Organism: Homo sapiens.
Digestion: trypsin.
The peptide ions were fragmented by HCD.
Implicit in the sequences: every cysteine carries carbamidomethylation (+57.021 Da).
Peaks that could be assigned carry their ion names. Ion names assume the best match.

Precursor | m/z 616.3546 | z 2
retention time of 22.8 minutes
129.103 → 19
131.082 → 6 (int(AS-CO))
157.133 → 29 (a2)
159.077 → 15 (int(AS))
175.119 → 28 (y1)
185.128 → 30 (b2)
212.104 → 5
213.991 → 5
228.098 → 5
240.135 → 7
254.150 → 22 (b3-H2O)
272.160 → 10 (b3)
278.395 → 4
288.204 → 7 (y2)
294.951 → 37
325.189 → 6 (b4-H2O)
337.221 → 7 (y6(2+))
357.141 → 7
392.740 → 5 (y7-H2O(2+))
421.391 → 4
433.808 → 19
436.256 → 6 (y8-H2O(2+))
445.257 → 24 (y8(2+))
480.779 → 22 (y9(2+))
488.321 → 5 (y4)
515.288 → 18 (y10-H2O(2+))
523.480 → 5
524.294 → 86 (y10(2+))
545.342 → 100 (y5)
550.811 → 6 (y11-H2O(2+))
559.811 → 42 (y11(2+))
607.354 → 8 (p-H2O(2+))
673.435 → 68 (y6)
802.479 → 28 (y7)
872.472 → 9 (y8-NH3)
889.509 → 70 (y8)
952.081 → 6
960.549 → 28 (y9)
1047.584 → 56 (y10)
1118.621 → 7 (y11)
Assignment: LASASEKGTVIR - 0.99
Mods: none; Chemical formula: C52H94N16O18; Theoretical neutral mass: 1230.6932 Da; Explained intensity: 86%; Bond coverage: 10 of 11; Organism: Homo sapiens; Measured neutral mass: 1230.695 Da